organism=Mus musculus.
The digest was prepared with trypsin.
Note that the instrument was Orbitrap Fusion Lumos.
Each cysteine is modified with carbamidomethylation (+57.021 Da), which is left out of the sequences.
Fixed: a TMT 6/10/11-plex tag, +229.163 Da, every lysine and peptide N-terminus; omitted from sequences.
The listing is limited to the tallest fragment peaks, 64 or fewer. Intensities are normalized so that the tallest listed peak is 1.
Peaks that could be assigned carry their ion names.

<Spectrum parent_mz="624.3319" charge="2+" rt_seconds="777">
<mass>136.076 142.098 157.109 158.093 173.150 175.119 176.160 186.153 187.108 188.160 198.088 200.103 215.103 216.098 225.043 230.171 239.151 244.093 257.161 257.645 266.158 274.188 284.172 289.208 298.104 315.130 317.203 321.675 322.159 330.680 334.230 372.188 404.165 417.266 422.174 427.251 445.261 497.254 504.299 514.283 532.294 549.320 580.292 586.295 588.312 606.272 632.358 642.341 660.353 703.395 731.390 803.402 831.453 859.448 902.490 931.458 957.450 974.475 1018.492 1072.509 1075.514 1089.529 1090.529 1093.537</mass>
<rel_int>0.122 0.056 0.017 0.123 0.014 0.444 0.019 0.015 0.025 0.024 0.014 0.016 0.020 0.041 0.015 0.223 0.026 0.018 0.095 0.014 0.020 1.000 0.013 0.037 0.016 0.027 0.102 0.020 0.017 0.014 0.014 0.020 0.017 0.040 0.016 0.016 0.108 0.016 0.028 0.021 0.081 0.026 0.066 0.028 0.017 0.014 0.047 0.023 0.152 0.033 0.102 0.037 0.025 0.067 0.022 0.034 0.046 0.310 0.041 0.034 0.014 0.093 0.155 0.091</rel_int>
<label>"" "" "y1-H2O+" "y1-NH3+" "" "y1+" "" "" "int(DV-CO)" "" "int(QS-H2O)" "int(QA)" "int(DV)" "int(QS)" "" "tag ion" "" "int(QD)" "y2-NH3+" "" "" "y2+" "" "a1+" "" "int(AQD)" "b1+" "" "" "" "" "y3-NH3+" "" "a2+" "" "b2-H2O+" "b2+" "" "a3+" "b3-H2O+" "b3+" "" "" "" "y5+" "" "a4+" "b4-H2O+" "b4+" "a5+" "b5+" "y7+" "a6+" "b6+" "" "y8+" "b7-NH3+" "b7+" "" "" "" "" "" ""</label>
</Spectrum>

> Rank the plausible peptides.
SQSQAQDVR
Estimated confidence: 0.99
Could also be: none found

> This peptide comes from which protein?
Isocitrate dehydrogenase [NAD] subunit, mitochondrial (Idh3b, Q91VA7), residues 35 to 43.

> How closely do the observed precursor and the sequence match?
Theoretical m/z 624.3307; mass error +1.9 ppm.

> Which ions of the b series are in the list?
b1, b2, b3, b4, b5, b6 and b7.

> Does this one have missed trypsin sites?
No, none.